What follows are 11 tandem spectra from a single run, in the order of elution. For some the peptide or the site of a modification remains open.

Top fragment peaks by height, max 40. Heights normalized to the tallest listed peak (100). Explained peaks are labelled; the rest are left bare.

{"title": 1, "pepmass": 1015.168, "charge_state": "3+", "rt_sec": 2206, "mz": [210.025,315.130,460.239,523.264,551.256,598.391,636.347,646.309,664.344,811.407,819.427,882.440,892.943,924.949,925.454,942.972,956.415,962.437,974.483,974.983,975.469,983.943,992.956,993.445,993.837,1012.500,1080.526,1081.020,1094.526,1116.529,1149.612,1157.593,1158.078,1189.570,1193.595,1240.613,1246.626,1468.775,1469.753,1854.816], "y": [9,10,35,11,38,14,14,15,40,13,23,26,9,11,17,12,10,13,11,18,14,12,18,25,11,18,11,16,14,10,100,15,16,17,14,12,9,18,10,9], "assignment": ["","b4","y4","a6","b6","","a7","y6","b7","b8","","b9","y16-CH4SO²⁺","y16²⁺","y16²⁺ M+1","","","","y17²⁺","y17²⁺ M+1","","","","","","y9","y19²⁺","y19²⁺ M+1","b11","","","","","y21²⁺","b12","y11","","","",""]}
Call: GGAEVHIFAPDVPQM(+15.99)HVIDHTKGEPSEK with an M+2 precursor
Confidence: good, 90%

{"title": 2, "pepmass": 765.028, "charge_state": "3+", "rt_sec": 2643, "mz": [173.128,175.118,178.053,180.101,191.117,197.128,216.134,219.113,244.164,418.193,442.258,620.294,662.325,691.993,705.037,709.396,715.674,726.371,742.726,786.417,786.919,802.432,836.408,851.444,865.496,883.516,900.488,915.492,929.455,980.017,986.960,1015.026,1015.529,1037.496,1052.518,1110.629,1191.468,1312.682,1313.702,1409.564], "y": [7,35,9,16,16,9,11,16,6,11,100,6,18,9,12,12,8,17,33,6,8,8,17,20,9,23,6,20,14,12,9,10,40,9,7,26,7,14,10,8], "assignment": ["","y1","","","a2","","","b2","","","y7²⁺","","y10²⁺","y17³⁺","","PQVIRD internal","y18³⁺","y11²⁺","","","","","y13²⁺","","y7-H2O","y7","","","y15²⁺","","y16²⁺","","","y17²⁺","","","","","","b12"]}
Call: FATDGEGYKPC(+125.05)DPQVIRDR with an M+1 precursor
Confidence: good, 90%

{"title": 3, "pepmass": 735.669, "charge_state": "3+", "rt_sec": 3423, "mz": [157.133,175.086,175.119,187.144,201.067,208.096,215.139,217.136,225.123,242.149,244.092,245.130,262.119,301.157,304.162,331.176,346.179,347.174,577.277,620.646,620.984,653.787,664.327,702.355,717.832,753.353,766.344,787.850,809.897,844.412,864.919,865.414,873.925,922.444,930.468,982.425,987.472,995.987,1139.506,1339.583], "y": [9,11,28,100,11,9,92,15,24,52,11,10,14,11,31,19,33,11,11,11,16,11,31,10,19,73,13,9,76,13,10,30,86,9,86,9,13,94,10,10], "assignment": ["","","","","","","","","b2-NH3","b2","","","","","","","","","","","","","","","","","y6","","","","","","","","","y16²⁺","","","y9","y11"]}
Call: IQFNESFAEMNKGTNEW(+31.99)K
Confidence: speculative, 35%

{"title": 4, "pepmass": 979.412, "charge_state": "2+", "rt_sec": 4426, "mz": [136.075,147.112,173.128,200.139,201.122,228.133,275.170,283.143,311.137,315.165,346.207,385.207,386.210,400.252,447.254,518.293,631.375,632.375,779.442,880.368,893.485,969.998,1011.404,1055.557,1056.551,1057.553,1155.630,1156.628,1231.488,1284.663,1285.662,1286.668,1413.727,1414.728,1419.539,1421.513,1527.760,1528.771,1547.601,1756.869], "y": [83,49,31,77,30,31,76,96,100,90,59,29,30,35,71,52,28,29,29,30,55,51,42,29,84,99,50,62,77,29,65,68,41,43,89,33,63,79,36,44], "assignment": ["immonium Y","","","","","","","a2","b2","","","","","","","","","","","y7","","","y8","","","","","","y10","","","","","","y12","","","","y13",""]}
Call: YFVQGMGYMASSC(+125.05)MTR with an M+1 precursor
Confidence: good, 90%

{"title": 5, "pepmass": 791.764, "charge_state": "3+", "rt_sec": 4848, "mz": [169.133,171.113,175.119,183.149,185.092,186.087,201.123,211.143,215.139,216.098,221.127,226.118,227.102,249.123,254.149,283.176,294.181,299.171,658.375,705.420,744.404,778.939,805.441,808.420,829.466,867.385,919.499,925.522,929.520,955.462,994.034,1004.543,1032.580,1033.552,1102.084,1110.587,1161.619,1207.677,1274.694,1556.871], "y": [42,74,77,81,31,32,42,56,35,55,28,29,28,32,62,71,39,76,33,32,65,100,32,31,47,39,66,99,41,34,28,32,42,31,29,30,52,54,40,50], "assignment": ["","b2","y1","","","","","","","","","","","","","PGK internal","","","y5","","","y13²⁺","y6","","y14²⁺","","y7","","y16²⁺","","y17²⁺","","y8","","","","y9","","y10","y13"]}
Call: AVSQESLTPGKLEINFEQLLR with an M+1 precursor
Confidence: fair, 80%
Runners-up: AVSQ(+0.98)ESLTPGKLEINFEQLLR (speculative, 20%)
A deamidated peptide is hard to tell from a heavier isotope of the unmodified one.

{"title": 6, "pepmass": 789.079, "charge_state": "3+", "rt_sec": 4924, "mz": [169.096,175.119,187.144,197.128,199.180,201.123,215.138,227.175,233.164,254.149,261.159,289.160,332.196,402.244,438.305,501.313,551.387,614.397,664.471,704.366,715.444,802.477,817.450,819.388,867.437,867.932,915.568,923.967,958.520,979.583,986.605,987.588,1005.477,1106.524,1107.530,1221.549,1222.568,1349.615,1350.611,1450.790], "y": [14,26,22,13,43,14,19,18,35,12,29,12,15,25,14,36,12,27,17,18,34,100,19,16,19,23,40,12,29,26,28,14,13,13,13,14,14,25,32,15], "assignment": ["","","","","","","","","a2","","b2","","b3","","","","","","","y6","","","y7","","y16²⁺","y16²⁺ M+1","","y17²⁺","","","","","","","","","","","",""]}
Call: FLAWITEAETTANVLQDASRK with an M+1 precursor
Confidence: good, 90%

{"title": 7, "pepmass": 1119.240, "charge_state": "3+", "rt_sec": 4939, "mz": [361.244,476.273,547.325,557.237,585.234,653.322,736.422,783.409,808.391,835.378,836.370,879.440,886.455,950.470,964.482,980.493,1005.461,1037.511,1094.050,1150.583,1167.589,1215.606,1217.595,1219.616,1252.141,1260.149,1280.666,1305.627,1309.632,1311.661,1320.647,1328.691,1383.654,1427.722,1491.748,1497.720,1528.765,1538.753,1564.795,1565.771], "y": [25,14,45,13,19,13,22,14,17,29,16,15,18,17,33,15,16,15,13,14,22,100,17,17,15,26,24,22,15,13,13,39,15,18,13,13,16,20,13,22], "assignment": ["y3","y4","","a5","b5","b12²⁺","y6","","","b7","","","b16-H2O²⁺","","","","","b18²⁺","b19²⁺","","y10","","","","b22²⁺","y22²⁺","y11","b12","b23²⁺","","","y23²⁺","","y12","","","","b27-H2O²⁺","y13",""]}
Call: DLAGC(+125.05)IHGLSNVKLNEHFLNTTDFLDTIK with an M+2 precursor
Confidence: good, 90%

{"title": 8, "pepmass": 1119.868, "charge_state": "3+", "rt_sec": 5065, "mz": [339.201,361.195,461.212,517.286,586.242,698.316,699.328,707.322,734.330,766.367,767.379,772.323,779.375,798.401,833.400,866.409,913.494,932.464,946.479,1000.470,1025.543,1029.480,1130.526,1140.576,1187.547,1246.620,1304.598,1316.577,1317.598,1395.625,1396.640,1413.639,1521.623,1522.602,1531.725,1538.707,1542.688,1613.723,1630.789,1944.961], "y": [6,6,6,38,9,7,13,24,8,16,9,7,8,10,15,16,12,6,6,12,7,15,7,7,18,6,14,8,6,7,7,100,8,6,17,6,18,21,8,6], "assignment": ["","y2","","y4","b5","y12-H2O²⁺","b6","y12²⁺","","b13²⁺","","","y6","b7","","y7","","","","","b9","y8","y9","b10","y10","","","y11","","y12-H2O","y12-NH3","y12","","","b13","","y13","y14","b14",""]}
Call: NINEDIVKVDFEDVIAEPEGTYSFDGVWR with an M+1 precursor
Confidence: firm, 99%

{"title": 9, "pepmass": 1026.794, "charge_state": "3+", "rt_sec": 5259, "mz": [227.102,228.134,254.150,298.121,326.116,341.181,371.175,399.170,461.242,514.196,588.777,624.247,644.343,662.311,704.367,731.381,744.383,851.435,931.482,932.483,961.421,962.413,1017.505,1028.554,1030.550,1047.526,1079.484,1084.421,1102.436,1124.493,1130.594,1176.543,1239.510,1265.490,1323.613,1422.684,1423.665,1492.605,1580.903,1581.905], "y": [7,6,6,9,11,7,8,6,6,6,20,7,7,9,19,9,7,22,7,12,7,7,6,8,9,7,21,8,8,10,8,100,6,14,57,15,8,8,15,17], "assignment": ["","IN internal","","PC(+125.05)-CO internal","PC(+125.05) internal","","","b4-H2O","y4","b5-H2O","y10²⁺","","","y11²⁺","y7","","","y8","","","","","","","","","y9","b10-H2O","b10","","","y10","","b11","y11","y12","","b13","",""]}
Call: EMGVDPDQETYINYVFPC(+125.05)FGSVQSAR with an M+1 precursor
Confidence: good, 85%

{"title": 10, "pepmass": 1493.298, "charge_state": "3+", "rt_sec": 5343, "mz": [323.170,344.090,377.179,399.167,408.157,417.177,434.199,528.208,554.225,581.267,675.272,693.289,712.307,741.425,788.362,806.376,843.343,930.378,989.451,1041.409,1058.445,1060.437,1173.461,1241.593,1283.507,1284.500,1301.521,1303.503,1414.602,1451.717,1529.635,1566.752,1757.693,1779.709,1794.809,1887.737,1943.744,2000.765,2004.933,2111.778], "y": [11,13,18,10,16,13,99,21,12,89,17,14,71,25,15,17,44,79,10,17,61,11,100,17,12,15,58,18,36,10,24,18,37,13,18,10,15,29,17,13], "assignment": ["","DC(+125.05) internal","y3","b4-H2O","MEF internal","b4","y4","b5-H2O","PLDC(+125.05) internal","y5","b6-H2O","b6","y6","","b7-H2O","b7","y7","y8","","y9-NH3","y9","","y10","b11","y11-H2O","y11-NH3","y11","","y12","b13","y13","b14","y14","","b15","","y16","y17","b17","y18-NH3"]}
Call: EGVMEFLLANHPLDC(+125.05)PIC(+125.05)DQGGEC(+125.05)DLQDQSMMFGSDR with an M+2 precursor
Confidence: good, 90%
Runners-up: EGVMEFLLANHPLDC(+125.05)PIC(+125.05)DQ(+0.98)GGEC(+125.05)DLQDQSMMFGSDR with an M+1 precursor (speculative, 10%)
A deamidated peptide is hard to tell from a heavier isotope of the unmodified one.

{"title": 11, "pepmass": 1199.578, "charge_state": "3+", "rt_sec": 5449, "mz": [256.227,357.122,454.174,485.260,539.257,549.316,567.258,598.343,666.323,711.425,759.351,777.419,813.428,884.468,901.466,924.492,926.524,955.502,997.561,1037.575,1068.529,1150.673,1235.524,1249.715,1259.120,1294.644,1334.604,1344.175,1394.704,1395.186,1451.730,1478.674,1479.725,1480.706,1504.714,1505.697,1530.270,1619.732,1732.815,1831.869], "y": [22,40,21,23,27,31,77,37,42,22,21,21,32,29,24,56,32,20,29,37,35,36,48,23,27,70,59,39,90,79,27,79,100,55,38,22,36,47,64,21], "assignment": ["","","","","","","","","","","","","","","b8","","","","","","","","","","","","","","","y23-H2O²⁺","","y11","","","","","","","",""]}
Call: SPFLDEVLSEPWSLSTSQIPQFQIC(+125.05)MFDPK with an M+2 precursor
Confidence: speculative, 25%

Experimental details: The sample material stems from Rattus norvegicus. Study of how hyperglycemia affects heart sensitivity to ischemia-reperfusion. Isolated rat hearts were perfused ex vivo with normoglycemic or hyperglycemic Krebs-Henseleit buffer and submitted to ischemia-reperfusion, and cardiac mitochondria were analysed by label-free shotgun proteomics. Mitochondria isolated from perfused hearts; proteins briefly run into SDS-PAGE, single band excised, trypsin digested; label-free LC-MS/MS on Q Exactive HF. Sample details: material: cardiac mitochondria; treatment: ex vivo ischemia-reperfusion; medium: hyperglycemic Krebs-Henseleit buffer. Proteins were subjected to digestion with trypsin. The measurements were made on Q Exactive HF.